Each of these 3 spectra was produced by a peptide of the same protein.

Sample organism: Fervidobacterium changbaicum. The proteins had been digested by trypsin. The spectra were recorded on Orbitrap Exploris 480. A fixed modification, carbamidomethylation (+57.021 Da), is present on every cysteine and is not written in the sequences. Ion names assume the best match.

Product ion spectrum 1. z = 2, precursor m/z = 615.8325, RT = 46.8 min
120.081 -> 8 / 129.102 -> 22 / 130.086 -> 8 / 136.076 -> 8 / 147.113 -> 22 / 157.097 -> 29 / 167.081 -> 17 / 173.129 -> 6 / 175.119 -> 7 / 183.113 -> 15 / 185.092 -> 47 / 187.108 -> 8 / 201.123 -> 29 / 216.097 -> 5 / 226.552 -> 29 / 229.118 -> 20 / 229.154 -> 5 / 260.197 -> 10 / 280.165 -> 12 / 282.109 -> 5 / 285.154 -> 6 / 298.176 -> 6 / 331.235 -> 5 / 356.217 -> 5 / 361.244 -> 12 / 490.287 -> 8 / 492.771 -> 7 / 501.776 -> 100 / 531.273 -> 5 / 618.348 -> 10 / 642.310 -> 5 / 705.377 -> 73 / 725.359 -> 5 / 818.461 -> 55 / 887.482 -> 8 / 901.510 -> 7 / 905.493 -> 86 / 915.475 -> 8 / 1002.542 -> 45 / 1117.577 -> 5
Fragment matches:
- y1+ +K, 147.113
- y2+ +L, 260.197
- y3+ +T, 361.244
- y4+ +E, 490.287
- y5+ +Q, 618.348
- y6+ +S, 705.377
- y7+ +I, 818.461
- y8+ +S, 905.493
- y9+ +P, 1002.542
- y9++, 501.776
- y10+ +D, 1117.577
- b2+ +LD, 229.118
- y1-H2O+, 129.102
- y1-NH3+, 130.086
- y8-H2O+, 887.482
- y9-H2O++, 492.771
- a2+, 201.123
- a3+, 298.176
- PS-CO internal, 157.097
- PS-H2O internal, 167.081
- PS internal, 185.092
- SQ internal, 216.097
- PSISQE internal, 642.310
Call: LDPSISQETLK (near certain, 99%)

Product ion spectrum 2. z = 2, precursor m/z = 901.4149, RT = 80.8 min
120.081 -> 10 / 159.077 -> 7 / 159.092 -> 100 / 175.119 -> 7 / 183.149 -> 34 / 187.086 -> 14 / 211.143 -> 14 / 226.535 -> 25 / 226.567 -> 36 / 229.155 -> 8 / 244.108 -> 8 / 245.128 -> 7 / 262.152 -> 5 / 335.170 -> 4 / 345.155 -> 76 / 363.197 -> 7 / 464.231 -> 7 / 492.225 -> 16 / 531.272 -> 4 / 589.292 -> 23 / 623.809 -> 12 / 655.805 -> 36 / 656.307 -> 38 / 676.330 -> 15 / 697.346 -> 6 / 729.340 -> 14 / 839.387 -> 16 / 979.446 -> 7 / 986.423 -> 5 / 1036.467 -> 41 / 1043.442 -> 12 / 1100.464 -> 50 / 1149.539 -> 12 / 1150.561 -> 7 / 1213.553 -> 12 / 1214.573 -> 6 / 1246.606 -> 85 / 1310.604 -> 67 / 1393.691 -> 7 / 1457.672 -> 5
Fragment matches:
- y1+ +R, 175.119
- y2+ +S, 262.152
- y3+ +T, 363.197
- y5+ +PE, 589.292
- y6+ +S, 676.330
- y7+ +Y, 839.387
- y8+ +M[Oxidation], 986.423
- y9+ +G, 1043.442
- y10+ +G, 1100.464
- y12++ +PI, 655.805
- y13+ +F, 1457.672
- y13++, 729.340
- b2+ +TG, 159.077
- b3+ +W, 345.155
- b4+ +F, 492.225
- b11+, 1213.553
- b12+ +P, 1310.604
- y2-NH3+, 245.128
- y9-CH4SO+, 979.446
- y10-CH4SO+, 1036.467
- y12-CH4SO+, 1246.606
- y12-CH4SO++, 623.809
- b11-CH4SO+, 1149.539
- a4+, 464.231
- PI-CO internal, 183.149
- PI internal, 211.143
- GW internal, 244.108
- immonium F, 120.081
- immonium W, 159.092
- y12++ iso1, 656.307
Call: TGWFPIGGM[Oxidation]YSPETSR (near certain, 99%)

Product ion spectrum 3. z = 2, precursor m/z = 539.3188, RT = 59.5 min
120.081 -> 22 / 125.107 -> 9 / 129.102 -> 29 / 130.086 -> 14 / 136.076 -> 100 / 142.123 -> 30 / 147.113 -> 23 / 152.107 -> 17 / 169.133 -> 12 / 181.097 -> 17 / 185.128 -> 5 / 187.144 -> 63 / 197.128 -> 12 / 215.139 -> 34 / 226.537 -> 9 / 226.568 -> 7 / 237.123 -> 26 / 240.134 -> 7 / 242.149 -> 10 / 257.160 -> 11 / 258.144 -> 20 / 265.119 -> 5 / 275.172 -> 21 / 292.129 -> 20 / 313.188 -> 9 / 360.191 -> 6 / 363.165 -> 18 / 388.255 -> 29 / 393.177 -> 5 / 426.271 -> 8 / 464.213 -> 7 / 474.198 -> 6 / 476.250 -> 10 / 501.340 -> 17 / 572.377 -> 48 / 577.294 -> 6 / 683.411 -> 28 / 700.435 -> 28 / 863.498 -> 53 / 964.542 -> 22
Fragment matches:
- y1+ +K, 147.113
- y2+ +Q, 275.172
- y3+ +L, 388.255
- y4+ +L, 501.340
- y5+ +A, 572.377
- y6+ +Q, 700.435
- y7+ +Y, 863.498
- y8+ +T, 964.542
- b2+ +LT, 215.139
- b5+ +YQA, 577.294
- y1-H2O+, 129.102
- y1-NH3+, 130.086
- y2-H2O+, 257.160
- y2-NH3+, 258.144
- y6-NH3+, 683.411
- b2-H2O+, 197.128
- b3-H2O+, 360.191
- a2+, 187.144
- AL internal, 185.128
- TY-CO internal, 237.123
- LQ internal, 242.149
- TY internal, 265.119
- YQ internal, 292.129
- QAL internal, 313.188
- YQA internal, 363.165
- TYQ internal, 393.177
- QALL internal, 426.271
- TYQA internal, 464.213
- YQAL internal, 476.250
- immonium Y, 136.076
Call: LTYQALLQK (near certain, 99%)

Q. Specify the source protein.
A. ABC transporter permease (CBS1_06680, A0ABX5QSQ9).

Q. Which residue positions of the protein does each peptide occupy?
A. LDPSISQETLK (40-50), TGWFPIGGMYSPETSR (159-174), LTYQALLQK (276-284).

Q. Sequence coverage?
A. 36 of 321 residues (11%).